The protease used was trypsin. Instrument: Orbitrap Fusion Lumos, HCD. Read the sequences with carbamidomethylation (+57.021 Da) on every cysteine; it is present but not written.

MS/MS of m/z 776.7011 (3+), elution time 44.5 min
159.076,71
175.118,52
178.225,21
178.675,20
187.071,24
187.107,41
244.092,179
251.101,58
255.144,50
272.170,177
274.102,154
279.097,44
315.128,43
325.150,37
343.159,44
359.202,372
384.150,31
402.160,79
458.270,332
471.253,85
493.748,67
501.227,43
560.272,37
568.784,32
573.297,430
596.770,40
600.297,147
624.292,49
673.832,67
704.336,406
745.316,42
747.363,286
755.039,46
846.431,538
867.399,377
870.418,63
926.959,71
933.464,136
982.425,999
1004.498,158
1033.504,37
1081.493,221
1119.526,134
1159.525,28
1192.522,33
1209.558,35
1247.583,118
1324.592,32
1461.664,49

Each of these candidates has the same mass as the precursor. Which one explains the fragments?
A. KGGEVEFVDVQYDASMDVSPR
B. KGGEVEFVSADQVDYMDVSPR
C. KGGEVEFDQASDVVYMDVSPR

B (KGGEVEFVSADQVDYMDVSPR). Matched b and y fragment ions: 10 for A, 21 for B and 11 for C.

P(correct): 99%
What each peak is: 982.425: y8, 846.431: b8, 573.297: y5, 704.336: y6, 867.399: y7, 359.202: y3, 458.270: y4, 747.363: b7, 1081.493: y9, 244.092: int DQ, 272.170: y2, 1004.498: b10, 274.102: int SAD, 600.297: b6, 933.464: b9, 1119.526: b11, 1247.583: b12, 471.253: b5, 402.160: int SADQ, 159.076: int SA, 673.832: b13²⁺, 493.748: b10-H2O²⁺, 251.101: int DY-CO, 175.118: y1, 255.144: y2-NH3, 624.292: b12²⁺, 343.159: int DQV, 279.097: int DY, 315.128: int ADQ, 187.107: int VS, 596.770: y10-NH3²⁺, 560.272: b11²⁺, 1209.558: y10, 1192.522: y10-NH3, 187.071: int GE